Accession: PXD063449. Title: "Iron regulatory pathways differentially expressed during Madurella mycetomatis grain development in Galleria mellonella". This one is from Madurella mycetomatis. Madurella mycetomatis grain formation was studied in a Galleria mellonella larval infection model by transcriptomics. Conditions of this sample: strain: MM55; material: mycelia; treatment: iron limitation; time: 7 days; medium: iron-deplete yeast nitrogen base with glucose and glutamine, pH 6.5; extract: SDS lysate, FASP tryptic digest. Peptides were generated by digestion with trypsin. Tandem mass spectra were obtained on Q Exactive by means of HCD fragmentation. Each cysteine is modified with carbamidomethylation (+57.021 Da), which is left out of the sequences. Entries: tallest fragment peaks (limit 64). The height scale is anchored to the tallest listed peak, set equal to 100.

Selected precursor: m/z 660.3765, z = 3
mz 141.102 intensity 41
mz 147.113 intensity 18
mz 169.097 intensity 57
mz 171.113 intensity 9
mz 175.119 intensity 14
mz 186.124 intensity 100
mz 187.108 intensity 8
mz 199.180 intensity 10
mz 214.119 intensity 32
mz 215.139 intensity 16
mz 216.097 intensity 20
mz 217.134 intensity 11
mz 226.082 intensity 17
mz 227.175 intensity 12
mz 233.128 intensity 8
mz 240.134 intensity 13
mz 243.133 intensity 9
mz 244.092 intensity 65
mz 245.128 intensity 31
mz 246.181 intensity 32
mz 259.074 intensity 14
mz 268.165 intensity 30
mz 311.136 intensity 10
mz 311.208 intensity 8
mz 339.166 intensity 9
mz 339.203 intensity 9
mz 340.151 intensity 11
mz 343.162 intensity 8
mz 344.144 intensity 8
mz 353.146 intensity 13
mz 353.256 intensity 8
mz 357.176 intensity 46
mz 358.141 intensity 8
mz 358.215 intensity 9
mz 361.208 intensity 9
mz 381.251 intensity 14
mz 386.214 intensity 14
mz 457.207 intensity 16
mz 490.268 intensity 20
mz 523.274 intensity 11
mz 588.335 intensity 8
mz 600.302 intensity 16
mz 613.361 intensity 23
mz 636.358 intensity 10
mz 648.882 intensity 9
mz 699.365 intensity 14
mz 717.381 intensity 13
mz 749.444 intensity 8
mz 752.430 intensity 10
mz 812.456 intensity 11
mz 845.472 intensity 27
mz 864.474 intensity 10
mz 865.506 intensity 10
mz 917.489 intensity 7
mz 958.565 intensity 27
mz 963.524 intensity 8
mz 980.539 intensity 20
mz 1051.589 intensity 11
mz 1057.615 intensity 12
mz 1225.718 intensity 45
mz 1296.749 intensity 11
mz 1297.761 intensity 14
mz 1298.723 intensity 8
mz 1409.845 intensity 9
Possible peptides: {"NVNEIIAPAVIKENIDVK": 0.99}
Mods: none | Formula: C88H151N23O28 | Theoretical neutral mass: 1978.1099 Da | Precursor mass error: -1.1 ppm | Species: Madurella mycetomatis | Neutral mass: 1978.108 Da | Stretches of unproven order: N1-V2, N3-E4, P8-A9, N14-I15
What each peak is:
mz 141.102 intensity 41 = unknown
mz 147.113 intensity 18 = y1+
mz 169.097 intensity 57 = unknown
mz 171.113 intensity 9 = unknown
mz 175.119 intensity 14 = unknown
mz 186.124 intensity 100 = a2+
mz 187.108 intensity 8 = unknown
mz 199.180 intensity 10 = unknown
mz 214.119 intensity 32 = b2+
mz 215.139 intensity 16 = unknown
mz 216.097 intensity 20 = unknown
mz 217.134 intensity 11 = unknown
mz 226.082 intensity 17 = unknown
mz 227.175 intensity 12 = unknown
mz 233.128 intensity 8 = unknown
mz 240.134 intensity 13 = int APA
mz 243.133 intensity 9 = unknown
mz 244.092 intensity 65 = unknown
mz 245.128 intensity 31 = unknown
mz 246.181 intensity 32 = y2+
mz 259.074 intensity 14 = unknown
mz 268.165 intensity 30 = int PAV
mz 311.136 intensity 10 = b3-NH3+
mz 311.208 intensity 8 = unknown
mz 339.166 intensity 9 = int NEI-H2O
mz 339.203 intensity 9 = int APAV
mz 340.151 intensity 11 = unknown
mz 343.162 intensity 8 = int VNE
mz 344.144 intensity 8 = unknown
mz 353.146 intensity 13 = unknown
mz 353.256 intensity 8 = unknown
mz 357.176 intensity 46 = int NEI
mz 358.141 intensity 8 = unknown
mz 358.215 intensity 9 = unknown
mz 361.208 intensity 9 = y3+
mz 381.251 intensity 14 = int PAVI
mz 386.214 intensity 14 = unknown
mz 457.207 intensity 16 = b4+
mz 490.268 intensity 20 = unknown
mz 523.274 intensity 11 = unknown
mz 588.335 intensity 8 = y5+
mz 600.302 intensity 16 = unknown
mz 613.361 intensity 23 = y11++
mz 636.358 intensity 10 = unknown
mz 648.882 intensity 9 = y12++
mz 699.365 intensity 14 = y6-H2O+
mz 717.381 intensity 13 = y6+
mz 749.444 intensity 8 = unknown
mz 752.430 intensity 10 = unknown
mz 812.456 intensity 11 = unknown
mz 845.472 intensity 27 = y7+
mz 864.474 intensity 10 = unknown
mz 865.506 intensity 10 = unknown
mz 917.489 intensity 7 = unknown
mz 958.565 intensity 27 = y8+
mz 963.524 intensity 8 = unknown
mz 980.539 intensity 20 = unknown
mz 1051.589 intensity 11 = unknown
mz 1057.615 intensity 12 = y9+
mz 1225.718 intensity 45 = y11+
mz 1296.749 intensity 11 = y12+
mz 1297.761 intensity 14 = y12+ M+1
mz 1298.723 intensity 8 = unknown
mz 1409.845 intensity 9 = y13+